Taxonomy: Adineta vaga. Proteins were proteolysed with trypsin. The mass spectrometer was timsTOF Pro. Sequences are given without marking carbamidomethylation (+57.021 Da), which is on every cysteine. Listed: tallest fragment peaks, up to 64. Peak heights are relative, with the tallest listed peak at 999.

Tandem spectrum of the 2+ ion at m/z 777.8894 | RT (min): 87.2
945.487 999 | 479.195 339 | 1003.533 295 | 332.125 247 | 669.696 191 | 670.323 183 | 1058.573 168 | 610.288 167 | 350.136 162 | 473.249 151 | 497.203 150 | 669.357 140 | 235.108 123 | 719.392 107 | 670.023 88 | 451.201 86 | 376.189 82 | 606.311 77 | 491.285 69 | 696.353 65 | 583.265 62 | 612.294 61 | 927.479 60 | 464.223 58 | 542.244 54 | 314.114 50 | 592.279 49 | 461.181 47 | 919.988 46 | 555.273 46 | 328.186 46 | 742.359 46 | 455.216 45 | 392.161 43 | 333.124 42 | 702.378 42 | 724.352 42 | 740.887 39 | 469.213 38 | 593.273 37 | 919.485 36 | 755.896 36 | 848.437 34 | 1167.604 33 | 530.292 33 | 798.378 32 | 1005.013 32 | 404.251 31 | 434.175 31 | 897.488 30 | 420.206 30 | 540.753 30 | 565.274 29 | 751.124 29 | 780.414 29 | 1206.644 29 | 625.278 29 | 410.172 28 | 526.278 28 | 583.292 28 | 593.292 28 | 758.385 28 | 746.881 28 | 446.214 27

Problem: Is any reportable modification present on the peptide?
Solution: No, nothing to report.

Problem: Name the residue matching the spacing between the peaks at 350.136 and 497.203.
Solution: The gap comes to 147.067. The residue that fits is phenylalanine (F), residue mass 147.068.

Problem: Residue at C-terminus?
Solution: That is lysine (K).

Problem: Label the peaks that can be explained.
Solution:
- 404.251: y4
- 491.285: y5
- 606.311: y6
- 719.392: y7
- 848.437: y8
- 945.487: y9
- 473.249: y9²⁺
- 1058.573: y10
- 350.136: b3
- 497.203: b4
- 610.288: b5
- 927.479: y9-H2O
- 332.125: b3-H2O
- 479.195: b4-H2O
- 592.279: b5-H2O
- 235.108: a2
- 455.216: int PELD
- 542.244: int PELDS

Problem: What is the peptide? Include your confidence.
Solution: DFSFLPELDSTVGK - very strong

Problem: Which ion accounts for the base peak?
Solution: m/z 945.487 represents y9, namely the last 9 residues (PELDSTVGK), charge 1+.

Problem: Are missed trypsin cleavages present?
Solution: No missed cleavages.

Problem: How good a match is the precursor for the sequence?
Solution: Computed m/z 777.8879, giving +1.9 ppm error.

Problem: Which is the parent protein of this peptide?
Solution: RRP12 HEAT domain-containing protein (EDS130_LOCUS2703, A0A813Q0F9, Adineta ricciae), residues 240 to 253; the same sequence is also encoded elsewhere (other genes: 1).